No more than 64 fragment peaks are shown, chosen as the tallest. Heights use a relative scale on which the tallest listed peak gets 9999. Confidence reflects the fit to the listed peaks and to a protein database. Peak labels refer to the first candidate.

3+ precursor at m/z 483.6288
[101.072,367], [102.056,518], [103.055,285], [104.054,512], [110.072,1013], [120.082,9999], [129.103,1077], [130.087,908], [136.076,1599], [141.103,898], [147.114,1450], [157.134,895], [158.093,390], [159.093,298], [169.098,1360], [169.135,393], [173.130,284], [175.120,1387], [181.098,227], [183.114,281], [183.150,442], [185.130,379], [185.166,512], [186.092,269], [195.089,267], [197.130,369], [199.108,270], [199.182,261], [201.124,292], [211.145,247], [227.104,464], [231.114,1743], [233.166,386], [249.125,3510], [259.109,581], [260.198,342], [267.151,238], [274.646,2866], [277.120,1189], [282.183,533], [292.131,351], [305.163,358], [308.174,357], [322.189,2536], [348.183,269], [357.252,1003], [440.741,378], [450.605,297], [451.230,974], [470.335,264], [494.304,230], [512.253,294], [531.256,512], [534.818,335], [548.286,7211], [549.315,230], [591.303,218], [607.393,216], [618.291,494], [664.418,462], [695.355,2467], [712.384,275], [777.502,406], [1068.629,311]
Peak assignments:
101.072: imm Q
110.072: imm H
129.103: y1-H2O
130.087: y1-NH3
136.076: imm Y
147.114: y1
169.135: a2
197.130: b2
260.198: y2
357.252: y3
450.605: y12³⁺
470.335: y4
534.818: y9²⁺
607.393: y5
664.418: y6
777.502: y7
1068.629: y9
Plausible peptides: {"VPAIYQLGHLPIK": 0.99}
Calculated mass: 1447.8551 Da; Share of listed intensity explained: 18%; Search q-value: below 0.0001; From protein: Actin-related protein 2/3 complex subunit (ARC40, A0A1D8PT60); Species: Candida albicans

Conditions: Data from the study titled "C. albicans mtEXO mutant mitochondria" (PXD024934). The sample was sourced from Candida albicans. The sample: material: isolated mitochondria; extract: FASP trypsin digest. The protease here was trypsin. The spectra come from LTQ Orbitrap Elite, and fragmentation was by HCD.